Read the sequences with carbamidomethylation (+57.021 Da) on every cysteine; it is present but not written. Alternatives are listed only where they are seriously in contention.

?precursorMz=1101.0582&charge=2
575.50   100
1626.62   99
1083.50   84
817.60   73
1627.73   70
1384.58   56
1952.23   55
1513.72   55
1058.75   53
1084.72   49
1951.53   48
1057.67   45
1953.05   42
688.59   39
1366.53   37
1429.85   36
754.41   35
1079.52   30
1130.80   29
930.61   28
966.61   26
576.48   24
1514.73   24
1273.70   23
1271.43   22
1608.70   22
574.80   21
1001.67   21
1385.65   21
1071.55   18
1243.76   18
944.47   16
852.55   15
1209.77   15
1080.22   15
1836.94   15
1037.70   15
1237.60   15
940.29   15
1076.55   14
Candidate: EYFGQFGEIEAIELPIDPK[+6.0201]
Probability correct: 0.99
Competing matches: none found
Error: -0.8 ppm
Matched intensity: 57%
Source protein: Heterogeneous nuclear ribonucleoprotein A/B (Hnrnpab, Q99020)
Location: 177-195
Protein's organism: Mus musculus
Precursor neutral mass: 2200.102 Da
What each peak is: 575.50 y_5; 576.48 y_5 13C; 688.59 y_6; 754.41 b_6-H2O; 817.60 y_7; 930.61 y_8; 940.29 b_8-H2O; 1001.67 y_9; 1071.55 b_9; 1130.80 y_10; 1243.76 y_11; 1271.43 b_11; 1384.58 b_12; 1385.65 b_12 13C; 1429.85 y_13; 1513.72 b_13; 1514.73 b_13 13C; 1608.70 b_14-H2O; 1626.62 b_14; 1627.73 b_14 13C; 1836.94 b_16

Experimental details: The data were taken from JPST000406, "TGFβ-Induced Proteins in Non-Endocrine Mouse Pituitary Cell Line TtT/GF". Sampled organism(s): Mus musculus. Sample details: strain: TtT/GF; material: cultured cells; silac mix: vehicle (light) and TGFβ (heavy); fraction: fraction 1. Protease: trypsin. The data come from LTQ Orbitrap. Fragment tolerance: 0.5 m/z.